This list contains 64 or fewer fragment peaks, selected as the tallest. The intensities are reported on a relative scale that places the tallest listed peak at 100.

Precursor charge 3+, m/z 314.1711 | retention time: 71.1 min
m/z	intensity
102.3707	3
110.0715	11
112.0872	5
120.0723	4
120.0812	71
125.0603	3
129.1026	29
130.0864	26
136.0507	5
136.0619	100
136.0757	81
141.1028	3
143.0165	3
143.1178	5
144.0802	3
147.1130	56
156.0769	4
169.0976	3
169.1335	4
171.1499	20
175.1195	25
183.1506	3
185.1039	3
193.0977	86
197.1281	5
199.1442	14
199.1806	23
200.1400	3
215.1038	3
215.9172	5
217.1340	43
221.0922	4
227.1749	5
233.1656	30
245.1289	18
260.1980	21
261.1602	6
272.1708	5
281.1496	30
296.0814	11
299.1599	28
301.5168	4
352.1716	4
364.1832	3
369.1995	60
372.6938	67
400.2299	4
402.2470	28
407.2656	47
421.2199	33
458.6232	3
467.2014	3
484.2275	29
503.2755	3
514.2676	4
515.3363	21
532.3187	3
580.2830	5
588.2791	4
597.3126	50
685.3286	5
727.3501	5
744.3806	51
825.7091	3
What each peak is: [(175.1195, "y1+"), (369.1995, "y2+"), (185.1039, "y2++"), (484.2275, "y3+"), (597.3126, "y4+"), (299.1599, "y4++"), (744.3806, "y5+"), (372.6938, "y5++"), (421.2199, "y6++"), (281.1496, "y6+++"), (197.1281, "b2+"), (352.1716, "y2-NH3+"), (467.2014, "y3-NH3+"), (580.2830, "y4-NH3+"), (727.3501, "y5-NH3+"), (364.1832, "y5-NH3++"), (169.1335, "a2+"), (110.0715, "imm(H)"), (112.0872, "imm(R-NH3)"), (120.0812, "imm(F)")]
What it could be:
* VPFLDH(cam)R (prob. 0.90)
PTMs: carbamidomethylation on H6
Calculated mass: 939.4927 Da
Precursor error: -1.3 ppm
Intensity explained: 39%
Bonds covered: 6 of 6
Neutral mass: 939.491 Da
Order not shown by the fragments: none

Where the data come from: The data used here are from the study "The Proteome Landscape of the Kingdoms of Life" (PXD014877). The sample: organism: Gallus gallus; fraction: high-pH fraction 7. The protease here was trypsin. Measured on Q Exactive (HCD).